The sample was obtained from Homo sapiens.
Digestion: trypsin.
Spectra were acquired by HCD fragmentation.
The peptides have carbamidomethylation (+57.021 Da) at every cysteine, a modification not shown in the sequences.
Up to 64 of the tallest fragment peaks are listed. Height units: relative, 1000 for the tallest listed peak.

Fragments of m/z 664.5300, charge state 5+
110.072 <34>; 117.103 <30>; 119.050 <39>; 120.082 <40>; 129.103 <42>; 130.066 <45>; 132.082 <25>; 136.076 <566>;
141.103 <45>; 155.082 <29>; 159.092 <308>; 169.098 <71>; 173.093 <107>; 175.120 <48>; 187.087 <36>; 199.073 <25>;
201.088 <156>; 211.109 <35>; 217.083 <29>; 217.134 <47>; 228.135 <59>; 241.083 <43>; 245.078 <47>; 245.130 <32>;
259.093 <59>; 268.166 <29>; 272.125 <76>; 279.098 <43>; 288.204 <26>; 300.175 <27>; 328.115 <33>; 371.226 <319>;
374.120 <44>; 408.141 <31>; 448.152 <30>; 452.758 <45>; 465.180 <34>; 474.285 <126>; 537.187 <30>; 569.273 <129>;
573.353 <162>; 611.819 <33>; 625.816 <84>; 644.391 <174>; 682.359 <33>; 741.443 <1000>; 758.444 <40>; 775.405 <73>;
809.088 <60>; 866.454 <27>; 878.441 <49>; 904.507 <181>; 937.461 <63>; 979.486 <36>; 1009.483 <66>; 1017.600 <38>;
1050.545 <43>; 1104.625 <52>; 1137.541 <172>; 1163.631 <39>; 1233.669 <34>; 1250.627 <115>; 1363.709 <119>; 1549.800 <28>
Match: AEALDGAHLMQILWYDEEESLYPAVWLR
Conf.: confident, 99%
Could also be: -
Theoretical neutral mass: 3317.6067 Da; Error: +2.1 ppm; Source protein: Gamma-butyrobetaine dioxygenase (BBOX1, O75936)
Ion assignments: 741.443 (y6), 136.076 (imm Y), 371.226 (y6++), 159.092 (imm W), 904.507 (y7), 644.391 (y5), 1137.541 (b11), 573.353 (y4), 201.088 (b2), 569.273 (b11++), 474.285 (y3), 1363.709 (b13), 1250.627 (b12), 173.093 (a2), 625.816 (b12++), 272.125 (b3), 775.405 (b14++), 169.098 (internal-PA), 1009.483 (b10), 259.093 (internal-EE), 1104.625 (y9), 878.441 (b9), 175.120 (y1), 245.078 (internal-DE), 452.758 (y7++), 141.103 (internal-PA-CO), 374.120 (internal-DEE), 279.098 (internal-YD), 241.083 (internal-EE-H2O), 1017.600 (y8), 1233.669 (y10), 110.072 (imm H), 465.180 (internal-WYD), 682.359 (b13++), 408.141 (internal-YDE), 537.187 (internal-YDEE), 268.166 (internal-PAV), 217.083 (internal-ES), 1549.800 (b14), 300.175 (internal-LW), 288.204 (y2), 199.073 (internal-ES-H2O)